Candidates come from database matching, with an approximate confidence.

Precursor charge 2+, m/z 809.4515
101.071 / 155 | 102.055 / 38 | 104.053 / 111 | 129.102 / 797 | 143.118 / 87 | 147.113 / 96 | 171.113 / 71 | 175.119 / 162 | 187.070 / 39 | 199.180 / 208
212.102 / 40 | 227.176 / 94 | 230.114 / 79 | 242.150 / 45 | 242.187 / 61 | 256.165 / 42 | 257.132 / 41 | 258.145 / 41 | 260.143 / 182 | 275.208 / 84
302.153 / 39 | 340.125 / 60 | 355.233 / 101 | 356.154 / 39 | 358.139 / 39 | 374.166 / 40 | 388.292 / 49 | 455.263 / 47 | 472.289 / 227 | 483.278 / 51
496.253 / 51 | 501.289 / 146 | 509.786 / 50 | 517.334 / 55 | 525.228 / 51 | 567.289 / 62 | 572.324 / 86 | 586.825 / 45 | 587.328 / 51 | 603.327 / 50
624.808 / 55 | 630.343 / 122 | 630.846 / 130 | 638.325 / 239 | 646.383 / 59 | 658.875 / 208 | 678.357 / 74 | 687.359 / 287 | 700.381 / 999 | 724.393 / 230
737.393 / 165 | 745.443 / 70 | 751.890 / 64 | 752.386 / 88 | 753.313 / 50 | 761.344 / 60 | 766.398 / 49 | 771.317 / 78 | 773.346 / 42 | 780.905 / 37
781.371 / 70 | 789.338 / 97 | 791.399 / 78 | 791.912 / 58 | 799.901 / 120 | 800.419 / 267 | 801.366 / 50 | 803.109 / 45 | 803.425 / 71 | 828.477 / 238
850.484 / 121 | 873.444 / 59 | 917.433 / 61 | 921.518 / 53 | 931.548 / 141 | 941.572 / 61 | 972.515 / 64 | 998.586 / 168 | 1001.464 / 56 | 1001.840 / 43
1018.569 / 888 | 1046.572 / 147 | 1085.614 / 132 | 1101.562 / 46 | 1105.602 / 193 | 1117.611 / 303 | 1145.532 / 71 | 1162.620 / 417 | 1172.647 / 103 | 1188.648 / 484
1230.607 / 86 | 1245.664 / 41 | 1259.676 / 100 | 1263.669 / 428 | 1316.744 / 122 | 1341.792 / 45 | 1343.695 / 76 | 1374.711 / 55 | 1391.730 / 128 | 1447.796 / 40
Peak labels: 102.06 (imm(E)), 104.05 (imm(M)), 129.10 (y1-H2O), 143.12 (a2), 147.11 (y1), 171.11 (b2), 275.21 (y2), 302.15 (b3), 388.29 (y3), 483.28 (b5-H2O), 501.29 (b5), 517.33 (y4), 572.32 (b6), 646.38 (y5), 658.88 (y12 2+), 687.36 (b7), 724.39 (y13 2+), 745.44 (y6), 873.44 (b9), 931.55 (y8), 972.52 (b10), 1046.57 (y9), 1101.56 (b11), 1117.61 (y10), 1188.65 (y11), 1230.61 (b12), 1316.74 (y12), 1343.70 (b13), 1447.80 (y13)
Top candidate: GIMKAADSVVEELKK (confidence 99%)
Modifications: none | Molecular formula: C70H124N18O23S | Monoisotopic mass: 1616.8807 Da | Precursor error: +4.8 ppm | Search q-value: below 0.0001 | Precursor neutral mass: 1616.888 Da | Order taken from the database: G1-I2, S8-V9

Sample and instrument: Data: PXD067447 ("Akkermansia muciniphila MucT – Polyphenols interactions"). The biological material was derived from Akkermansia muciniphila ATCC BAA-835. The sample: strain: MucT (ATCC BAA-835); material: cells; medium: basal medium; treatment: vehicle control; time: 12 h. The proteins were cleaved with trypsin. Instrument: Orbitrap Exploris 480; fragmentation: HCD.